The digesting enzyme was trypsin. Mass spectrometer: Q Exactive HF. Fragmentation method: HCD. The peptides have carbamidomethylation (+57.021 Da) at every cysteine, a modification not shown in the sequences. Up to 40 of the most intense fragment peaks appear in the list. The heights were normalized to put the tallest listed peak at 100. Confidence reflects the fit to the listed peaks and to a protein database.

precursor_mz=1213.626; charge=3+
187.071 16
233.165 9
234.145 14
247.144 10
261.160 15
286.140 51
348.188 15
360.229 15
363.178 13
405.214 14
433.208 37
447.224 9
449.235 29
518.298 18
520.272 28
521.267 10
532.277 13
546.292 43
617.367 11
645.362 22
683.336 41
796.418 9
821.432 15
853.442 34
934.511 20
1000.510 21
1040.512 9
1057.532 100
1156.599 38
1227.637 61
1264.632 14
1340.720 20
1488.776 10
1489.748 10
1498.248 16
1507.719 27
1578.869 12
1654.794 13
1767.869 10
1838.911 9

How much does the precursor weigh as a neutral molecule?
The neutral mass is 3637.856 Da, from (m/z − 1.00728) × 3.

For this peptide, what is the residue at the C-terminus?
That is lysine (K).

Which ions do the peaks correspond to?
- b2, 187.07
- int. FI-CO, 233.17
- y2, 234.15
- int. VF, 247.14
- int. FI, 261.16
- b3, 286.14
- y3, 348.19
- int. VFI, 360.23
- int. PAGH, 363.18
- a4, 405.21
- b4, 433.21
- int. DFIA, 447.22
- y4, 449.24
- a5, 518.30
- y5, 520.27
- b5, 546.29
- a6, 617.37
- b6, 645.36
- y6, 683.34
- y7, 796.42
- y8, 853.44
- y9, 1000.51
- y10-NH3, 1040.51
- y10, 1057.53
- y11, 1156.60
- y12, 1227.64
- y13, 1340.72
- b15, 1578.87

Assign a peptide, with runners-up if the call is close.
1. GEVFIVPAGHPFTILSQDQDFIAVGFGIYATNSK, 99%